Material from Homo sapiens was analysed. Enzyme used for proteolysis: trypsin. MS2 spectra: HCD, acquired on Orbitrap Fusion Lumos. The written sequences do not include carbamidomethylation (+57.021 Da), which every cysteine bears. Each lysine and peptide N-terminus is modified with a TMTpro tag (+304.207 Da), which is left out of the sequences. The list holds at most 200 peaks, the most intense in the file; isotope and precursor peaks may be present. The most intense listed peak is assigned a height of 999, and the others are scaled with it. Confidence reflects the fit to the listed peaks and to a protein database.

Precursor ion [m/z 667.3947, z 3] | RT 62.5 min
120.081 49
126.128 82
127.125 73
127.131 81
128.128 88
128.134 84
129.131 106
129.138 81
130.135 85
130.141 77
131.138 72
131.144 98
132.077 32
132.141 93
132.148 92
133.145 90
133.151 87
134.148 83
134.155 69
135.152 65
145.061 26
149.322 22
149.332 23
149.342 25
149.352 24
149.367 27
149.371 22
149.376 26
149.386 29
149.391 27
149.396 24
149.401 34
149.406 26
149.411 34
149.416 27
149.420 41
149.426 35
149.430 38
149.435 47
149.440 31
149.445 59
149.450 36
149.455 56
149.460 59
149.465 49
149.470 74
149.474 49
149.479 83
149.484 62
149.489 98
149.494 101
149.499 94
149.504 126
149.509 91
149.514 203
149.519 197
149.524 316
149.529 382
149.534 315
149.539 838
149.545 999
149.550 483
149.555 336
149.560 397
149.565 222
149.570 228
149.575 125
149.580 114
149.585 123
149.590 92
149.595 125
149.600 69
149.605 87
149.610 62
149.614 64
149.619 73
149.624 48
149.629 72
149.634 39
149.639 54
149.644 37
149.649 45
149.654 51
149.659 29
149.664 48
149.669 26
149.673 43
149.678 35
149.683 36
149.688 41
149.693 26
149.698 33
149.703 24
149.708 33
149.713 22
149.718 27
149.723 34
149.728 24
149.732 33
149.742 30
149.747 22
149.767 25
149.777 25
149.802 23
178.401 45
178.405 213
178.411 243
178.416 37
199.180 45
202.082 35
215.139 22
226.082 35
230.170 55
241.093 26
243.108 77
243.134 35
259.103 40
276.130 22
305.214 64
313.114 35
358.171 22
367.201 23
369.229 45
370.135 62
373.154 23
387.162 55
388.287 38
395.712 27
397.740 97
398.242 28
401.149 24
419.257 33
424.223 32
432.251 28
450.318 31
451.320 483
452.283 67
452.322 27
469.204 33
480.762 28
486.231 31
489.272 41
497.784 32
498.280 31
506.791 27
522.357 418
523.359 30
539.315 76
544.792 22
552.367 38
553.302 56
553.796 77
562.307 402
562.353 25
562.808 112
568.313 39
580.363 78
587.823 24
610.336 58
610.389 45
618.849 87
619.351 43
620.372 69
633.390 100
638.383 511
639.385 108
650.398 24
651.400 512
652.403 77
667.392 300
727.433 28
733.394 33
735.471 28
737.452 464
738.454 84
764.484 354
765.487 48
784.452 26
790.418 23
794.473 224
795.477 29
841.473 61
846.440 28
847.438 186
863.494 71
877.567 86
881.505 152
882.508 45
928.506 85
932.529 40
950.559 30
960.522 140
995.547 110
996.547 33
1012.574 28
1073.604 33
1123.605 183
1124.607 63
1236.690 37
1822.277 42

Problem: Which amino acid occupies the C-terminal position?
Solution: K, that is, lysine.

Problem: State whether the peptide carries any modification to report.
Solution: None to report.

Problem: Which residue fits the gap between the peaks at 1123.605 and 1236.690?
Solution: Measured gap 113.085 versus residue mass 113.084: a match to leucine or isoleucine (L/I).

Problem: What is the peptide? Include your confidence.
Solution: FSVVGSNQLIEAK (prob. 0.99)

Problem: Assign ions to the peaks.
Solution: 651.400 [y3] | 638.383 [b3] | 451.320 [y1] | 737.452 [b4] | 522.357 [y2] | 764.484 [y4] | 667.392 [prec(3+)] | 794.473 [b5] | 1123.605 [b8] | 881.505 [b6] | 995.547 [b7] | 639.385 [b3 iso1] | 129.131 [reporter ion] | 633.390 [y3-H2O] | 131.144 [reporter ion] | 132.141 [reporter ion] | 132.148 [reporter ion] | 133.145 [reporter ion] | 128.128 [reporter ion] | 133.151 [reporter ion] | 877.567 [y5] | 130.135 [reporter ion] | 738.454 [b4 iso1] | 128.134 [reporter ion] | 134.148 [reporter ion] | 126.128 [reporter ion] | 127.131 [reporter ion] | 129.138 [reporter ion] | 130.141 [reporter ion] | 652.403 [y3 iso1] | 539.315 [b2] | 127.125 [reporter ion] | 131.138 [reporter ion] | 863.494 [b6-H2O] | 620.372 [b3-H2O] | 134.155 [reporter ion] | 452.283 [b1] | 135.152 [reporter ion] | 305.214 [intact tag] | 1124.607 [b8 iso1] | 387.162 [internal GSNQ] | 120.081 [imm F] | 765.487 [y4 iso1] | 610.389 [a3] | 882.508 [b6 iso1] | 259.103 [internal GSN] | 1236.690 [b9] | 996.547 [b7 iso1] | 523.359 [y2 iso1] | 795.477 [b5 iso1] | 452.322 [y1 iso1] | 241.093 [internal GSN-H2O] | 358.171 [internal VGSN]

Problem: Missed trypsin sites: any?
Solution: None present.

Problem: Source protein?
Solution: Septin-2 (SEPTIN2, Q15019), residues 237 to 249.

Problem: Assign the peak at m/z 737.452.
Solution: At m/z 737.452: b4, corresponding to the first 4 residues (FSVV), charge 1+.

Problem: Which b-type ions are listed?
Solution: b1, b2, b3, b4, b5, b6, b7, b8 and b9.